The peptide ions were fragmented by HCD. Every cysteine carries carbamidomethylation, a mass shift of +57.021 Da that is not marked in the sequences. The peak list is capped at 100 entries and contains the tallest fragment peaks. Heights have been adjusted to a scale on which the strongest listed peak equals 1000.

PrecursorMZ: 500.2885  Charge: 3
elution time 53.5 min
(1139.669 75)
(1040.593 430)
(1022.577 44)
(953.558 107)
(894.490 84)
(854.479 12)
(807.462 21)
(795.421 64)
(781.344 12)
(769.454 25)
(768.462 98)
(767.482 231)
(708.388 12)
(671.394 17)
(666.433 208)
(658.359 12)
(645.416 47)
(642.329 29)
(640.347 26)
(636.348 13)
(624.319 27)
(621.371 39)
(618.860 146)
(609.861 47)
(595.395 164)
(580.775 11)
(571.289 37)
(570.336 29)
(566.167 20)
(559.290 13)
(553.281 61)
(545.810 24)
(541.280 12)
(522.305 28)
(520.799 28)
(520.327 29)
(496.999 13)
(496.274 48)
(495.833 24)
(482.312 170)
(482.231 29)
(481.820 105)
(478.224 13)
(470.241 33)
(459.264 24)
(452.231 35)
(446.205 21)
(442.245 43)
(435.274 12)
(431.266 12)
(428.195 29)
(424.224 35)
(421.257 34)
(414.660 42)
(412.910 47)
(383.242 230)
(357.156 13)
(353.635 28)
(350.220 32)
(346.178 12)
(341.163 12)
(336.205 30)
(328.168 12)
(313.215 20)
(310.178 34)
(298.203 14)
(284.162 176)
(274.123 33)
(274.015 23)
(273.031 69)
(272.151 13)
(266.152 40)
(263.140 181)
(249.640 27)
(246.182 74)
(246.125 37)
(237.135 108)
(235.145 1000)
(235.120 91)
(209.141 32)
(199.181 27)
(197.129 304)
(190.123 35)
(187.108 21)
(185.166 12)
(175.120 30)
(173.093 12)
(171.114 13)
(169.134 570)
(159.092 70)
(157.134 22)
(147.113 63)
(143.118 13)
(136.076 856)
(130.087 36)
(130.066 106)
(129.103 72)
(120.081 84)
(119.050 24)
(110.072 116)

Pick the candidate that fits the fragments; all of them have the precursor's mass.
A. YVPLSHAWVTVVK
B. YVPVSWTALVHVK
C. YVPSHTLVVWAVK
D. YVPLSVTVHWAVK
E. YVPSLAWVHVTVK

Option B, YVPVSWTALVHVK.

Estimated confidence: very high
Annotated peaks:
147.113: y1
246.182: y2
383.242: y3
482.312: y4
595.395: y5
298.203: y5++
666.433: y6
767.482: y7
953.558: y8
1040.593: y9
520.799: y9++
1139.669: y10
570.336: y10++
618.860: y11++
412.910: y11+++
263.140: b2
459.264: b4
129.103: y1-H2O
130.087: y1-NH3
1022.577: y9-H2O
609.861: y11-H2O++
235.145: a2
431.266: a4
169.134: internal VP-CO
173.093: internal TA
187.108: internal VS
197.129: internal VP
209.141: internal VH-CO
237.135: internal VH
266.152: internal PVS-H2O
284.162: internal PVS
336.205: internal VHV
350.220: internal LVH
421.257: internal ALVH
446.205: internal SWTA
470.241: internal PVSW
571.289: internal PVSWT
642.329: internal PVSWTA
110.072: H immonium
136.076: Y immonium
159.092: W immonium